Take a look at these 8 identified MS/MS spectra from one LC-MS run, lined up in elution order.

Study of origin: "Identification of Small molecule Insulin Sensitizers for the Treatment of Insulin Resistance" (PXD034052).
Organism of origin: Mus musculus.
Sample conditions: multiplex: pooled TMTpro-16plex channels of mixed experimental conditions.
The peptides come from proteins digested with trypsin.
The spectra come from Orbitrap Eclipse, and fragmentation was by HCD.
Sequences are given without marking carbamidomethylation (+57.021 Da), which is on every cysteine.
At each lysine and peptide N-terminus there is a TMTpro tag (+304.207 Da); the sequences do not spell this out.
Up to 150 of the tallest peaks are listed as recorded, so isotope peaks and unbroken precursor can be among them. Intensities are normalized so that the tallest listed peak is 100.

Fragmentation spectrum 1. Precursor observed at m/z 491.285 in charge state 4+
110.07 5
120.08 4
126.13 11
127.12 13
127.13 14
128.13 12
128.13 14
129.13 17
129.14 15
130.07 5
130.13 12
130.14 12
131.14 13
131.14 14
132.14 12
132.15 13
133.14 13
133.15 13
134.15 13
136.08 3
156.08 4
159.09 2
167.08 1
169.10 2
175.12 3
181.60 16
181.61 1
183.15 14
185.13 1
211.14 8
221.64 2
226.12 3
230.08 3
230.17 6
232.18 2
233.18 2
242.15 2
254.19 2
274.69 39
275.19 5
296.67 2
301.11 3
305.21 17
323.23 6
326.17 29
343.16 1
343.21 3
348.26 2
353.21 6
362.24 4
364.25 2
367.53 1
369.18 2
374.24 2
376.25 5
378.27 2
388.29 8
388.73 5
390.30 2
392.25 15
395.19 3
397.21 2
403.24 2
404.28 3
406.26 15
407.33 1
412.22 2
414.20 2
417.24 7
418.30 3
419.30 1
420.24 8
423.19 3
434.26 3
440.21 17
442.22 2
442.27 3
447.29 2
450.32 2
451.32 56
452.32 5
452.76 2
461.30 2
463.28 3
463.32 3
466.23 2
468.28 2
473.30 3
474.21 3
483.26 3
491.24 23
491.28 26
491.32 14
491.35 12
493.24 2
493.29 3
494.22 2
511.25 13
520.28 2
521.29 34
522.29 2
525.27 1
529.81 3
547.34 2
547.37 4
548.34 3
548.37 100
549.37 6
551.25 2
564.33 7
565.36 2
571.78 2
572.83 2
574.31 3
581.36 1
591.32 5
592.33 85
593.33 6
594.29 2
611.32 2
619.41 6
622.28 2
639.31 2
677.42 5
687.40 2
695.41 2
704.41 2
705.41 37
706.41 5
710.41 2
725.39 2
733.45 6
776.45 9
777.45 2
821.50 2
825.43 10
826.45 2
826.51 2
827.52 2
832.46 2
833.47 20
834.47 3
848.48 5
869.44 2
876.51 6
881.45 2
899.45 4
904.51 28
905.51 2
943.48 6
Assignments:
mz,ion
126.13,reporter ion
127.12,reporter ion
127.13,reporter ion
128.13,reporter ion
128.13,reporter ion
129.13,reporter ion
129.14,reporter ion
130.13,reporter ion
130.14,reporter ion
131.14,reporter ion
131.14,reporter ion
132.14,reporter ion
132.15,reporter ion
133.14,reporter ion
133.15,reporter ion
134.15,reporter ion
169.10,internal AP
183.15,internal PL-CO
185.13,internal AL
211.14,internal PL
226.12,internal GAP
230.08,internal DN
242.15,internal LAG
274.69,y2++
275.19,y2++ 13C
301.11,internal DNA
305.21,whole tag
326.17,internal PLD
343.16,internal LDN
364.25,a1
392.25,b1
397.21,internal APLD
414.20,internal LDNA
440.21,internal PLDN
451.32,y1
452.32,y1 13C
493.29,a2
511.25,internal PLDNA
521.29,b2
522.29,b2 13C
529.81,y7++
548.37,y2
549.37,y2 13C
564.33,a3
574.31,b3-H2O
592.33,b3
593.33,b3 13C
619.41,y3
677.42,a4
687.40,b4-H2O
705.41,b4
706.41,b4 13C
733.45,y4
776.45,b5
777.45,b5 13C
833.47,b6
834.47,b6 13C
848.48,y5
876.51,a7
904.51,b7
905.51,b7 13C
Candidates, best first:
1) SEALAGAPLDNAPK, very high
Calculated mass: 1961.1079 Da | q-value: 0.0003 | Stretches of unproven order: P8-L9

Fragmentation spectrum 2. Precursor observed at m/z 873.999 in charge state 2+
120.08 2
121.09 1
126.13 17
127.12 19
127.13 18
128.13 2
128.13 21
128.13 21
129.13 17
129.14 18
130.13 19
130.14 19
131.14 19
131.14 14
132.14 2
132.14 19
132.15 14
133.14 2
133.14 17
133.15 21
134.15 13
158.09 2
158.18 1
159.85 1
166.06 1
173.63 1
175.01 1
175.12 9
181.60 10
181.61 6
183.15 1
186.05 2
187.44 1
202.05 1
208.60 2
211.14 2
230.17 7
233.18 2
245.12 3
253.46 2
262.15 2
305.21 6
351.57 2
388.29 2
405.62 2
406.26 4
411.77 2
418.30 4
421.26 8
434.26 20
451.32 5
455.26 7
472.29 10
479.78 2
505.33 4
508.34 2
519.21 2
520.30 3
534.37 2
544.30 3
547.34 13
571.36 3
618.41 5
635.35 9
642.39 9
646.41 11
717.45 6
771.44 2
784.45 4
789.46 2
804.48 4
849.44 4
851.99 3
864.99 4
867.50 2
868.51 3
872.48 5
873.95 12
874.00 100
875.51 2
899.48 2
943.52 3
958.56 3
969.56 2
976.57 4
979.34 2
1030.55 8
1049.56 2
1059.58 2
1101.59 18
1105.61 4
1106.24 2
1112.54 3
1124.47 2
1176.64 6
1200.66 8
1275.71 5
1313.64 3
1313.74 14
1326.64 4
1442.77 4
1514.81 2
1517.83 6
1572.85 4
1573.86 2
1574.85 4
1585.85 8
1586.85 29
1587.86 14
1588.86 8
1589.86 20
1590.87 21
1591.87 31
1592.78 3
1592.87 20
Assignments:
mz,ion
126.13,reporter ion
127.12,reporter ion
127.13,reporter ion
128.13,reporter ion
128.13,reporter ion
128.13,reporter ion
129.13,reporter ion
129.14,reporter ion
130.13,reporter ion
130.14,reporter ion
131.14,reporter ion
131.14,reporter ion
132.14,reporter ion
132.14,reporter ion
132.15,reporter ion
133.14,reporter ion
133.14,reporter ion
133.15,reporter ion
134.15,reporter ion
158.09,y1-NH3
175.12,y1
183.15,internal PI-CO
211.14,internal PI
245.12,y2-NH3
262.15,y2
305.21,whole tag
406.26,a1
434.26,b1
455.26,y4-NH3
472.29,y4
547.34,b2
571.36,y5
618.41,a3
642.39,y6
646.41,b3
717.45,b4
771.44,y7
804.48,b5
864.99,prec-H2O++
874.00,prec++
943.52,y9
958.56,b7-H2O
976.57,b7
1030.55,y10
1101.59,y11
1105.61,b8
1176.64,b9
1200.66,y12
1275.71,b10
1313.74,y13
Candidates, best first:
1) ELVASATEAVPISR, very high
Calculated mass: 1745.9848 Da | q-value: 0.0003 | Stretches of unproven order: A6-T7, P11-I12

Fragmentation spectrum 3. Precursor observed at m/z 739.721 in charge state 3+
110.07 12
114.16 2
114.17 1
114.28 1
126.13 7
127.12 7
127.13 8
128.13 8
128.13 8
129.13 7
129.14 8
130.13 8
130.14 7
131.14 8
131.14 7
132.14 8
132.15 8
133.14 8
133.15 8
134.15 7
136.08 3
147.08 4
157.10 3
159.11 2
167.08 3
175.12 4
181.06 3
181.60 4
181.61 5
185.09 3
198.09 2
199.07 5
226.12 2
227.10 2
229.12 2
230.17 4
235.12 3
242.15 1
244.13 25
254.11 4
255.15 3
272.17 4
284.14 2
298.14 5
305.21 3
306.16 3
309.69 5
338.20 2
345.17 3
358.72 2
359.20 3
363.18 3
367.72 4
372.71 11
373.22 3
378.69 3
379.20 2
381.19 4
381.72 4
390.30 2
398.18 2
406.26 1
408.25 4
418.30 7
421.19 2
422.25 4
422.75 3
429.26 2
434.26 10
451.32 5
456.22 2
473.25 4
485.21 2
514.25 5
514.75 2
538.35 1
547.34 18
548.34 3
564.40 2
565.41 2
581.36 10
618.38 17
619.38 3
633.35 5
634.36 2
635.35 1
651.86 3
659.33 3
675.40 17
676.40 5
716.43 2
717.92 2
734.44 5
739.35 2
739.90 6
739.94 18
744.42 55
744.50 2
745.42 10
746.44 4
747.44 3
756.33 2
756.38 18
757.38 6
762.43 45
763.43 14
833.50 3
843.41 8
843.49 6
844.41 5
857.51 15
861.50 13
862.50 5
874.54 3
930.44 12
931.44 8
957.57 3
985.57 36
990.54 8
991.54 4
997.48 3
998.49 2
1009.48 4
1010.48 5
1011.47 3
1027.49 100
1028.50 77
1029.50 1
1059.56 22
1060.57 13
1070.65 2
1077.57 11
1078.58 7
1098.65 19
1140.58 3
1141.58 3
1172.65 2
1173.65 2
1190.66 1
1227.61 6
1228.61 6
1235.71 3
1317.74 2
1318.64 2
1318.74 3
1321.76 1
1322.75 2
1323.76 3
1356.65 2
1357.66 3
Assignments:
mz,ion
126.13,reporter ion
127.12,reporter ion
127.13,reporter ion
128.13,reporter ion
128.13,reporter ion
129.13,reporter ion
129.14,reporter ion
130.13,reporter ion
130.14,reporter ion
131.14,reporter ion
131.14,reporter ion
132.14,reporter ion
132.15,reporter ion
133.14,reporter ion
133.15,reporter ion
134.15,reporter ion
157.10,internal PS-CO
167.08,internal PS-H2O
175.12,y1
185.09,internal PS
226.12,internal GSV-H2O
229.12,internal VE
242.15,internal LAG
244.13,internal GSV
255.15,y2-NH3
272.17,y2
284.14,internal PW
305.21,whole tag
359.20,y3
378.69,y6++
379.20,y6++ 13C
398.18,internal PWN
406.26,a1
434.26,b1
456.22,y4-NH3
473.25,y4
485.21,internal SPWN
514.25,y9++
514.75,y9++ 13C
547.34,b2
548.34,b2 13C
618.38,b3
619.38,b3 13C
659.33,y5
675.40,b4
676.40,b4 13C
734.44,a5
744.42,b5-H2O
745.42,b5-H2O 13C
756.38,y6
757.38,y6 13C
762.43,b5
763.43,b5 13C
833.50,a6
843.41,y7
843.49,b6-H2O
844.41,y7 13C
861.50,b6
862.50,b6 13C
930.44,y8
931.44,y8 13C
990.54,b7
991.54,b7 13C
1009.48,y9-H2O
1027.49,y9
1028.50,y9 13C
1029.50,y9 13C2
1059.56,b8-H2O
1060.57,b8-H2O 13C
1077.57,b8
1078.58,b8 13C
1140.58,y10
1141.58,y10 13C
1172.65,b9-H2O
1173.65,b9-H2O 13C
1190.66,b9
1227.61,y11
1228.61,y11 13C
1356.65,y12
1357.66,y12 13C
Candidates, best first:
1) ELAGSVESLPSSPWNSPR, very high
Calculated mass: 2216.1398 Da | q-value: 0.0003 | Stretches of unproven order: none

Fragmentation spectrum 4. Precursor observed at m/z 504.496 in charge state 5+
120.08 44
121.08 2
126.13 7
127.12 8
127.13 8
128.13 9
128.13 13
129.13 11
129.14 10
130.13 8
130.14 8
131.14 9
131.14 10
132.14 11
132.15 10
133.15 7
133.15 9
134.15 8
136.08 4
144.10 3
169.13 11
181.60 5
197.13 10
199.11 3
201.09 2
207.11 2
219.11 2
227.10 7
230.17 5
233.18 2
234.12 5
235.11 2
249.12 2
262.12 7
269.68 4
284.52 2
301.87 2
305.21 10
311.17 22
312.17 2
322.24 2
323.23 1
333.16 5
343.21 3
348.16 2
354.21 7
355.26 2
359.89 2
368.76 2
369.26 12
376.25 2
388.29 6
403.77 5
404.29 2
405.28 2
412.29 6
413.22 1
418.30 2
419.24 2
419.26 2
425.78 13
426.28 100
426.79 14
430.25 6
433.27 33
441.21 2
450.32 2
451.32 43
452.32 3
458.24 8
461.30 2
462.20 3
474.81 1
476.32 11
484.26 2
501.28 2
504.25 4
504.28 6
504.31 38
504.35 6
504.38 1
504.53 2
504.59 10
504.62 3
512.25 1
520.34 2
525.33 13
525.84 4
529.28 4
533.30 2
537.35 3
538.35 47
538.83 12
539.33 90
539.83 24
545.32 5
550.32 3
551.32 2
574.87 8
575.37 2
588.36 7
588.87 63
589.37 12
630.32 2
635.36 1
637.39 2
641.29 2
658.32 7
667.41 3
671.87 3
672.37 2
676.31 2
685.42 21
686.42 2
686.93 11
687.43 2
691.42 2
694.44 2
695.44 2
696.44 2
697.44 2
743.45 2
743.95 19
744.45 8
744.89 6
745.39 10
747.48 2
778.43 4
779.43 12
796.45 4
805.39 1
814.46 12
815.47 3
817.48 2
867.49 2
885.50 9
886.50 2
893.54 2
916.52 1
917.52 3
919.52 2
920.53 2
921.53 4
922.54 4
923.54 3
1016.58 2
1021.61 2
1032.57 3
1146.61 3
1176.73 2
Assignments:
mz,ion
120.08,F immonium
121.08,F immonium 13C
126.13,reporter ion
127.12,reporter ion
127.13,reporter ion
128.13,reporter ion
128.13,reporter ion
129.13,reporter ion
129.14,reporter ion
130.13,reporter ion
130.14,reporter ion
131.14,reporter ion
131.14,reporter ion
132.14,reporter ion
132.15,reporter ion
133.15,reporter ion
133.15,reporter ion
134.15,reporter ion
169.13,internal VP-CO
197.13,internal VP
199.11,internal PE-CO
201.09,internal AE
207.11,internal FS-CO
219.11,internal FA
227.10,internal PE
234.12,internal NF-CO
235.11,internal FS
262.12,internal NF
269.68,y2++
305.21,whole tag
311.17,internal PVN
312.17,internal PVN 13C
333.16,internal NFA
343.21,y3++
348.16,internal FAE
369.26,b1++
426.28,b2++
426.79,b2++ 13C
451.32,y1
452.32,y1 13C
458.24,internal PVNF
462.20,internal NFAE
474.81,b3++
520.34,y2-H2O
529.28,internal PVNFA
538.35,y2
539.33,b4++
539.83,b4++ 13C
588.87,b5++
589.37,b5++ 13C
637.39,b6++
658.32,internal PVNFAE
667.41,y3-H2O
671.87,y9++
672.37,y9++ 13C
685.42,y3
686.42,y3 13C
686.93,b7++
687.43,b7++ 13C
743.95,b8++
744.45,b8++ 13C
796.45,y4-H2O
814.46,y4
815.47,y4 13C
817.48,b9++
867.49,y5-H2O
885.50,y5
886.50,y5 13C
917.52,b11++
1032.57,y6
1146.61,y7
1176.73,b5
Candidates, best first:
1) KNPEVPVNFAEFSK, very high
Calculated mass: 2517.4413 Da | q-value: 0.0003 | Stretches of unproven order: none

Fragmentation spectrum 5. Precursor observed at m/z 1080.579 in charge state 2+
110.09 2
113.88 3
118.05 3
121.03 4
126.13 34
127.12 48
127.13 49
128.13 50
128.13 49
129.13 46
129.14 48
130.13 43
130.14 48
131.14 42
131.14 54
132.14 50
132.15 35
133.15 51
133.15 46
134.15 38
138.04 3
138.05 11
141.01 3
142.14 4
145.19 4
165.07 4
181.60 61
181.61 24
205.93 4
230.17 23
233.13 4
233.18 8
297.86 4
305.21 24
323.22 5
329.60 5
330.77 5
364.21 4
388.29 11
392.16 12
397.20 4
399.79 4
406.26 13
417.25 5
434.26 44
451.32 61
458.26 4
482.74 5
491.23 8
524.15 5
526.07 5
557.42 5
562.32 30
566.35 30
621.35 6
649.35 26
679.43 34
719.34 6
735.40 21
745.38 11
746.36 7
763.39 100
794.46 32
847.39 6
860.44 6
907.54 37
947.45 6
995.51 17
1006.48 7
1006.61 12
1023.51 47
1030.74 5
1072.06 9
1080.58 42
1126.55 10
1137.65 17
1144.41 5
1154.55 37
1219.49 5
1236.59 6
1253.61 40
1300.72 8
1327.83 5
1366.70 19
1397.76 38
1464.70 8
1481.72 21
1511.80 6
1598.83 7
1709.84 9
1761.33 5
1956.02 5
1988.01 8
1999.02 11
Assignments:
mz,ion
126.13,reporter ion
127.12,reporter ion
127.13,reporter ion
128.13,reporter ion
128.13,reporter ion
129.13,reporter ion
129.14,reporter ion
130.13,reporter ion
130.14,reporter ion
131.14,reporter ion
131.14,reporter ion
132.14,reporter ion
132.15,reporter ion
133.15,reporter ion
133.15,reporter ion
134.15,reporter ion
305.21,whole tag
392.16,internal PYM
406.26,a1
434.26,b1
451.32,y1
491.23,internal PYMV
562.32,b2
566.35,y2
621.35,a3
649.35,b3
679.43,y3
719.34,internal PYMVLD
735.40,a4
745.38,b4-H2O
746.36,b4-NH3
763.39,b4
794.46,y4
860.44,b5
907.54,y5
995.51,a6
1006.48,b6-NH3
1006.61,y6
1023.51,b6
1072.06,prec-NH3++
1080.58,prec++
1126.55,a7
1137.65,y7
1154.55,b7
1236.59,b8-NH3
1253.61,b8
1300.72,y8
1366.70,b9
1397.76,y9
1464.70,b10-NH3
1481.72,b10
1511.80,y10
1598.83,y11
1709.84,b12
Candidates, best first:
1) EQSNPYMVLDIDK, very high
Calculated mass: 2159.1430 Da | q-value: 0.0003 | Stretches of unproven order: none

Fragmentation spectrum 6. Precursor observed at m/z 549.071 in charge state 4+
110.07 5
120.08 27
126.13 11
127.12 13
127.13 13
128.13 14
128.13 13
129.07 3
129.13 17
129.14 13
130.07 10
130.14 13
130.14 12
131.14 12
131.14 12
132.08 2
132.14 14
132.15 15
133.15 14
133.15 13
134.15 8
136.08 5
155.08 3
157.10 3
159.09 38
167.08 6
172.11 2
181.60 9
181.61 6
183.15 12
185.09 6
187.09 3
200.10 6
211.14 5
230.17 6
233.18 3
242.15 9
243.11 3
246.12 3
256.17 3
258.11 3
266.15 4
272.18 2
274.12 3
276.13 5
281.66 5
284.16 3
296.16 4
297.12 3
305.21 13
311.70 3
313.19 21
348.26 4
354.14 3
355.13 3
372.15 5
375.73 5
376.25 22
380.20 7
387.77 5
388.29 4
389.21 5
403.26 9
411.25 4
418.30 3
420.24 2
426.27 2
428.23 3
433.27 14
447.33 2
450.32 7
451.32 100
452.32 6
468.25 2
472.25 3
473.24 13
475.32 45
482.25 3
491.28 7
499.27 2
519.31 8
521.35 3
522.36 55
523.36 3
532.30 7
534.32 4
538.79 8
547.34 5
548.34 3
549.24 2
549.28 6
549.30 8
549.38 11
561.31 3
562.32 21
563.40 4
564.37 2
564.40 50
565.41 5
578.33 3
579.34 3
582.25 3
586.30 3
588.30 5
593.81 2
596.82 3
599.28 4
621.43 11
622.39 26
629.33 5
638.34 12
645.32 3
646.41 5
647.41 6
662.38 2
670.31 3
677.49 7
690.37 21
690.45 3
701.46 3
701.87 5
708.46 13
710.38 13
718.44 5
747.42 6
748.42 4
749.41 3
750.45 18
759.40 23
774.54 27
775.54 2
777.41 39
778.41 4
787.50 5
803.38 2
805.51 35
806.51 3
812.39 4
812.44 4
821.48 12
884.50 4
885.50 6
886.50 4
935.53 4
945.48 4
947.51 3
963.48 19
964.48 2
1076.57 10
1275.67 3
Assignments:
mz,ion
126.13,reporter ion
127.12,reporter ion
127.13,reporter ion
128.13,reporter ion
128.13,reporter ion
129.13,reporter ion
129.14,reporter ion
130.14,reporter ion
130.14,reporter ion
131.14,reporter ion
131.14,reporter ion
132.14,reporter ion
132.15,reporter ion
133.15,reporter ion
133.15,reporter ion
134.15,reporter ion
157.10,internal PS-CO
159.09,W immonium
167.08,internal PS-H2O
172.11,internal QA-CO
183.15,internal LP-CO
185.09,internal PS
200.10,internal QA
211.14,internal LP
242.15,internal IQ
246.12,internal SW-CO
258.11,internal EQ
266.15,internal PSV-H2O
274.12,internal SW
284.16,internal PSV
305.21,whole tag
313.19,internal IQA
348.26,a1
376.25,b1
403.26,y5++
426.27,internal IQAL
428.23,internal WIQ
433.27,b2
451.32,y1
452.32,y1 13C
499.27,internal WIQA
522.36,y2
523.36,y2 13C
534.32,a3
562.32,b3
621.43,y3
662.38,a4
690.37,b4
690.45,y4-H2O
708.46,y4
749.41,a5
759.40,b5-H2O
777.41,b5
778.41,b5 13C
787.50,y5-H2O
805.51,y5
806.51,y5 13C
945.48,b6-H2O
963.48,b6
964.48,b6 13C
1076.57,b7
1275.67,b9
Candidates, best first:
1) AGEQSWIQALPSVAK, very high
Calculated mass: 2192.2450 Da | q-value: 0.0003 | Stretches of unproven order: Q8-A9

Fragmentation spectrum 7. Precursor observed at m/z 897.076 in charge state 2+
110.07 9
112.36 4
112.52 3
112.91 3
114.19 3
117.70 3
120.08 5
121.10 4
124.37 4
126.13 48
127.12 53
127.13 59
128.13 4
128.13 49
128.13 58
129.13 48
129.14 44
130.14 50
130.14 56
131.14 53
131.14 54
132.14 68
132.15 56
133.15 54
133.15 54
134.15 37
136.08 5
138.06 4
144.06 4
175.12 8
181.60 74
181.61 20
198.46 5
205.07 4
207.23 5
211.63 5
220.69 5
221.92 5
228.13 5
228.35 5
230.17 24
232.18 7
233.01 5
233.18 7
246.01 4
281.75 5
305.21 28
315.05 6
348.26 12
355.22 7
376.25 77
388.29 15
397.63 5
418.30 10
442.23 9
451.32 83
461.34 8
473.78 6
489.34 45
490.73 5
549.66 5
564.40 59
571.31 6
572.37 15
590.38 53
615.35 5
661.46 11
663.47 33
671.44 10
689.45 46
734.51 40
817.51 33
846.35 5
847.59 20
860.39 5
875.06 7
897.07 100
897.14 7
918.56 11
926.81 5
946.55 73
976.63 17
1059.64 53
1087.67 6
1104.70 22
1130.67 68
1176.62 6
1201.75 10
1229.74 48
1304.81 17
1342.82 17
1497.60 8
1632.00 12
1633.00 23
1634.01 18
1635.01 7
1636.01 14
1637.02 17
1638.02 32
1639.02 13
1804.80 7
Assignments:
mz,ion
126.13,reporter ion
127.12,reporter ion
127.13,reporter ion
128.13,reporter ion
128.13,reporter ion
128.13,reporter ion
129.13,reporter ion
129.14,reporter ion
130.14,reporter ion
130.14,reporter ion
131.14,reporter ion
131.14,reporter ion
132.14,reporter ion
132.15,reporter ion
133.15,reporter ion
133.15,reporter ion
134.15,reporter ion
228.13,internal VQ
305.21,whole tag
348.26,a1
376.25,b1
442.23,internal QEIA
451.32,y1
461.34,a2
489.34,b2
564.40,y2
572.37,b3-H2O
590.38,b3
661.46,a4
663.47,y3
671.44,b4-H2O
689.45,b4
734.51,y4
817.51,b5
847.59,y5
897.07,prec++
918.56,a6
946.55,b6
976.63,y6
1059.64,b7
1087.67,y7-NH3
1104.70,y7
1130.67,b8
1201.75,a9
1229.74,b9
1304.81,y9
1342.82,b10
Candidates, best first:
1) AITVQEIAVLK, very high
Calculated mass: 1792.1319 Da | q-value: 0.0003 | Stretches of unproven order: none

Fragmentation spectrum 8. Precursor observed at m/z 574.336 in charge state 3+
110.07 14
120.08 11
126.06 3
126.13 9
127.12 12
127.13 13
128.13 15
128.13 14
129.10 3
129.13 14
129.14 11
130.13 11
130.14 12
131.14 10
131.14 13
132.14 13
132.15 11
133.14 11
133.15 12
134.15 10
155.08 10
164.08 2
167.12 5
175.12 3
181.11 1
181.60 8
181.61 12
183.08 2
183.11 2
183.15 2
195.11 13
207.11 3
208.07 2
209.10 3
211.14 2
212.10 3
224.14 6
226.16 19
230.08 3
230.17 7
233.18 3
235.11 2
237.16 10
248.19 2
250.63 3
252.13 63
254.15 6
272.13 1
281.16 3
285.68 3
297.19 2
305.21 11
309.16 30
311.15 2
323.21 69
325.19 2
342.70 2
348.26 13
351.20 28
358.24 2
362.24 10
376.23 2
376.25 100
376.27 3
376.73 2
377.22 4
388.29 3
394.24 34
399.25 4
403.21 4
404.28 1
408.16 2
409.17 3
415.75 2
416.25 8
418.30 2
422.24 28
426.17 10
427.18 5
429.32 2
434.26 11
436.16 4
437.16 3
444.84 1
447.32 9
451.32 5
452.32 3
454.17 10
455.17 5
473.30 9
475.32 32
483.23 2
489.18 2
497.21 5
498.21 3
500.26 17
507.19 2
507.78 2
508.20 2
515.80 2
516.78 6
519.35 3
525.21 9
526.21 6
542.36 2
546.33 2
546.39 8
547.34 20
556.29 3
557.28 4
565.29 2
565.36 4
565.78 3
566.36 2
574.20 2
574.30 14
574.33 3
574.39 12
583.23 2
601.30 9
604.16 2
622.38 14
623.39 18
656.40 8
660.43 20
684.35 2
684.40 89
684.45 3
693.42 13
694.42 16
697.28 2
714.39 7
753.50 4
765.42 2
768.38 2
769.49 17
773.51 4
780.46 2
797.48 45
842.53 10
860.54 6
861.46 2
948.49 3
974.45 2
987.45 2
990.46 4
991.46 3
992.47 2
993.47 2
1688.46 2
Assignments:
mz,ion
120.08,F immonium
126.13,reporter ion
127.12,reporter ion
127.13,reporter ion
128.13,reporter ion
128.13,reporter ion
129.13,reporter ion
129.14,reporter ion
130.13,reporter ion
130.14,reporter ion
131.14,reporter ion
131.14,reporter ion
132.14,reporter ion
132.15,reporter ion
133.14,reporter ion
133.15,reporter ion
134.15,reporter ion
175.12,y1
250.63,y5++
272.13,y2-NH3
305.21,whole tag
403.21,y4
434.26,b1
483.23,y5-NH3
500.26,y5
519.35,a2
547.34,b2
601.30,y6
660.43,b3
714.39,y7
773.51,b4
842.53,b5-H2O
860.54,b5
861.46,y8
948.49,y9
Candidates, best first:
1) EILLSFLTPGGNR, high
Calculated mass: 1719.9844 Da | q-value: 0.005 | Stretches of unproven order: G10-N12